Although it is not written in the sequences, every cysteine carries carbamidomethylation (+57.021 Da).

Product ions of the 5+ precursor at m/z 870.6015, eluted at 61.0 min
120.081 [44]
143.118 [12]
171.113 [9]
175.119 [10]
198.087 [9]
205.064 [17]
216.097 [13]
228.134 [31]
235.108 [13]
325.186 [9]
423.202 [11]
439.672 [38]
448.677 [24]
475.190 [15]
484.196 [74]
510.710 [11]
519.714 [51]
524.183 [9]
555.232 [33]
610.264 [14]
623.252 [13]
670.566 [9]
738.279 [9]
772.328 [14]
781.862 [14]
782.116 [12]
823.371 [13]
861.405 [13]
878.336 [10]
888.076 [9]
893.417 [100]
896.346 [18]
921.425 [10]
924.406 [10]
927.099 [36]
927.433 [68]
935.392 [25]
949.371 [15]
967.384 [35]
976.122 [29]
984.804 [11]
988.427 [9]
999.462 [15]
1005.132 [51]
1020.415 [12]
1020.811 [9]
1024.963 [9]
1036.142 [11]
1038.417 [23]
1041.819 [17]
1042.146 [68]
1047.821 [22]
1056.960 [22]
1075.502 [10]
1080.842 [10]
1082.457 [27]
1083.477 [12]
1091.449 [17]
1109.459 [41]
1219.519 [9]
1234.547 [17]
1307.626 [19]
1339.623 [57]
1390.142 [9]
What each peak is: immonium F (120.08), int. AV-CO (143.12), int. AV (171.11), y1 (175.12), int. QS-H2O (198.09), b2 (205.06), int. QS (216.10), int. VQ (228.13), int. SF (235.11), int. PIN (325.19), y3 (423.20), b5 (524.18), y9++ (610.26), b6 (623.25), b7 (738.28), y6 (772.33), y19+++ (823.37), b9-H2O (878.34), y21+++ (893.42), b9 (896.35), y14++ (924.41), y22+++ (927.10), y22+++ iso1 (927.43), y7 (935.39), b10-H2O (949.37), b10 (967.38), y23+++ (976.12), y15++ (988.43), y24+++ (1005.13), b11-H2O (1020.42), y16-CH4SO++ (1024.96), b11 (1038.42), y25+++ (1047.82), y16++ (1056.96), y26+++ (1080.84), y8 (1082.46), b12-H2O (1091.45), b12 (1109.46), y9 (1219.52), y19++ (1234.55), y21-CH4SO++ (1307.63), y21++ (1339.62), y22++ (1390.14)
Best candidate: M[Oxidation]GTSMVDSAAAAVQSFTPINQIHQHLCAFHFYAYDM[Oxidation]TR
Match confidence: near certain, 98%
Also possible: none
Elemental formula: C190H282N52O58S4 | Monoisotopic mass: 4347.9598 Da | Explained intensity: 67% | Cleavages seen: 23 of 37 | Observed mass: 4347.971 Da

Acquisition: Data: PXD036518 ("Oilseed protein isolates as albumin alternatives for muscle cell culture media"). Recorded for this sample: organism: Brassica napus; material: rapeseed protein isolate; extract: alkaline extraction, acid precipitation, soluble at pH 7.2, ultrafiltration 3 kDa. Enzymatic digestion was performed using trypsin. The spectra come from Orbitrap Exploris 480, and fragmentation was by HCD.